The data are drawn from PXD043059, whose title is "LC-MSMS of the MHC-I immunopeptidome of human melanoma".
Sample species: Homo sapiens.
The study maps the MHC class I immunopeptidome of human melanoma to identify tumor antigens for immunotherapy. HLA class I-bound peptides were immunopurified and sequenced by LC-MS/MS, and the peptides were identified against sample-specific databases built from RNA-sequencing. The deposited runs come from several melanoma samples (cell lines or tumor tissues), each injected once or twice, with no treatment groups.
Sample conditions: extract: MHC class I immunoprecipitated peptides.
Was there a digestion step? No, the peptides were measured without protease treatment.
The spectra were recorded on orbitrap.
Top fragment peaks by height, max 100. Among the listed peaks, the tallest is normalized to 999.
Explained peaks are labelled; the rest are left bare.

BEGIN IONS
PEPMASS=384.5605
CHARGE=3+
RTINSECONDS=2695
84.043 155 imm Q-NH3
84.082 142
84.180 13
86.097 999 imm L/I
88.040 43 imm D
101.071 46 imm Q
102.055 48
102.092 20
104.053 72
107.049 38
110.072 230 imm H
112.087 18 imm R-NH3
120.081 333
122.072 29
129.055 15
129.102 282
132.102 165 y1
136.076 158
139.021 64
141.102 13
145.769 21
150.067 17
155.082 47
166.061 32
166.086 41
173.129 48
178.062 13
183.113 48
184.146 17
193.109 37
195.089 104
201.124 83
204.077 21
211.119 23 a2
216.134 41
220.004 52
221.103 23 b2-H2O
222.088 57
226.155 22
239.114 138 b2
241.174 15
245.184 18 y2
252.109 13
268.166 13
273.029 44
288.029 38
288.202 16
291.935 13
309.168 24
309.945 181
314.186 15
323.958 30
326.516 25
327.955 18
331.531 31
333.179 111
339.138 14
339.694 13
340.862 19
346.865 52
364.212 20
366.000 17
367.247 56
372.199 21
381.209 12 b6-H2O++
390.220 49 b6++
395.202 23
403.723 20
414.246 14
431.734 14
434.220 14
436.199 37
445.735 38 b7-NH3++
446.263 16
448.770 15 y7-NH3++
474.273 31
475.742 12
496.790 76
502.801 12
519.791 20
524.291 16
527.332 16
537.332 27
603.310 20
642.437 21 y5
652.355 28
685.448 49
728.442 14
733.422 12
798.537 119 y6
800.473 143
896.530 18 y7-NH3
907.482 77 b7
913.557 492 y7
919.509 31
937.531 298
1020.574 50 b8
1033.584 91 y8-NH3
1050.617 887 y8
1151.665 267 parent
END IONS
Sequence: THDRIRQLI
Estimated probability: 99%
PTMs: none | Formula: C49H86N18O14 | Precursor mass error: +2.2 ppm | Matched intensity: 52% | Bond coverage: 7 of 8 | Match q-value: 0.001 | Species: Homo sapiens | Observed mass: 1150.660 Da | Residues the ladder does not order: I5-R6